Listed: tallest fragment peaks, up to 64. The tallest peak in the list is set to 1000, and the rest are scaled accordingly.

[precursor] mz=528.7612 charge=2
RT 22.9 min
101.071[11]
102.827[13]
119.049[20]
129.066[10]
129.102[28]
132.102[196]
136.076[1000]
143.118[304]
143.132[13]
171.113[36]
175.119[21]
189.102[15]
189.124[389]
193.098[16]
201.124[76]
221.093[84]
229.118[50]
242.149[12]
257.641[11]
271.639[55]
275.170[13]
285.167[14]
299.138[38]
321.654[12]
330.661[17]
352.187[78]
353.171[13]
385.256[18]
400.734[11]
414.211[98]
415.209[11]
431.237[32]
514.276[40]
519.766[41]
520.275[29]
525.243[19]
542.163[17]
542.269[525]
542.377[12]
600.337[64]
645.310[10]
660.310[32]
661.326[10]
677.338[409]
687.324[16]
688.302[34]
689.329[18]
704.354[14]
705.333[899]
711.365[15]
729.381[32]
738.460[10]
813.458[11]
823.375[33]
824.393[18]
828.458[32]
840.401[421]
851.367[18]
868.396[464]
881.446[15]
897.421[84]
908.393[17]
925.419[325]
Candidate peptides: {"RGAEQYYGI": "99%"}
Mods: none | Elemental formula: C47H69N13O15 | Precursor error: +4.0 ppm | Share of listed intensity explained: 82% | Cleavages seen: 6 of 8 | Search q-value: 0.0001 | Source protein: Flagella accessory protein E (flaE, Q6LWN8) | Location: 127-135 | Organism: Methanococcus maripaludis
Marked peaks:
101.071[11] imm. Q
102.827[13] none
119.049[20] none
129.066[10] internal-GA
129.102[28] none
132.102[196] y1+
136.076[1000] imm. Y
143.118[304] none
143.132[13] none
171.113[36] y2-H2O+
175.119[21] none
189.102[15] none
189.124[389] y2+
193.098[16] internal-YG-CO
201.124[76] none
221.093[84] internal-YG
229.118[50] none
242.149[12] none
257.641[11] none
271.639[55] b5++
275.170[13] none
285.167[14] b3+
299.138[38] none
321.654[12] none
330.661[17] none
352.187[78] y3+
353.171[13] b6++
385.256[18] none
400.734[11] none
414.211[98] b4+
415.209[11] none
431.237[32] none
514.276[40] a5+
519.766[41] none
520.275[29] none
525.243[19] b5-NH3+
542.163[17] none
542.269[525] b5+
542.377[12] none
600.337[64] none
645.310[10] none
660.310[32] none
661.326[10] none
677.338[409] a6+
687.324[16] b6-H2O+
688.302[34] b6-NH3+
689.329[18] none
704.354[14] none
705.333[899] b6+
711.365[15] none
729.381[32] none
738.460[10] none
813.458[11] none
823.375[33] none
824.393[18] none
828.458[32] none
840.401[421] a7+
851.367[18] b7-NH3+
868.396[464] b7+
881.446[15] none
897.421[84] a8+
908.393[17] b8-NH3+
925.419[325] b8+

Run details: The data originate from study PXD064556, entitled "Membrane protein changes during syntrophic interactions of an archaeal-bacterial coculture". Organisms in this study: Nitratidesulfovibrio vulgaris str. Hildenborough and Methanococcus maripaludis S2. enzyme=trypsin. Peptides were fragmented with HCD and the spectra were recorded on Orbitrap Exploris 480.